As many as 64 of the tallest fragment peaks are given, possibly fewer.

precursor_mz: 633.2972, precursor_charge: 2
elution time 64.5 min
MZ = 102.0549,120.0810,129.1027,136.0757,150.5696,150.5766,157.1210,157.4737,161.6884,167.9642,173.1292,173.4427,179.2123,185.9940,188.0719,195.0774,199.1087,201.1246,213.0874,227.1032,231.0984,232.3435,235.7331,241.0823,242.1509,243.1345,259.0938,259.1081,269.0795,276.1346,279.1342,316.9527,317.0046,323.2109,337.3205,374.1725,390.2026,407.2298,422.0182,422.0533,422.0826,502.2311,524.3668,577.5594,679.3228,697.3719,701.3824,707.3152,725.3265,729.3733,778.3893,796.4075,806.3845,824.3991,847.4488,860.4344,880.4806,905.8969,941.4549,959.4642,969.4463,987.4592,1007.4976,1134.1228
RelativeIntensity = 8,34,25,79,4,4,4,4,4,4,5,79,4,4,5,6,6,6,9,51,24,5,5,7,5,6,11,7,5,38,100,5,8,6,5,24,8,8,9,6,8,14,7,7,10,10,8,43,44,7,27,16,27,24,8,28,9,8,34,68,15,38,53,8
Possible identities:
1. EEFYRVYPY - 99%
Modified residues: none
Formula: C62H80N12O17
Monoisotopic mass: 1264.5764 Da
Precursor error: +2.7 ppm
Share of listed intensity explained: 53%
Cleavages seen: 6 of 8
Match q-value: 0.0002
Species: Homo sapiens
Precursor neutral mass: 1264.580 Da
Fragment annotation:
279.1342: y2
697.3719: y5
860.4344: y6
1007.4976: y7
259.0938: b2
725.3265: b5
824.3991: b6
987.4592: b7
241.0823: b2-18
707.3152: b5-18
806.3845: b6-18
969.4463: b7-18
102.0549: a1
231.0984: a2
959.4642: a7
120.0810: immonium F
136.0757: immonium Y

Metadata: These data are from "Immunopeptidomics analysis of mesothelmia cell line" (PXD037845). Sample: Homo sapiens. Cryomilled cells lysed in IGEPAL buffer; HLA-I complexes captured with W6/32 antibody, eluted with 10% acetic acid, RP-HPLC fractionated into 48 fractions concatenated to 10; nanoLC C18 Orbitrap Fusion DDA, HCD, no enzyme. These are peptides measured without any protease digest. Spectrometer: Orbitrap Fusion.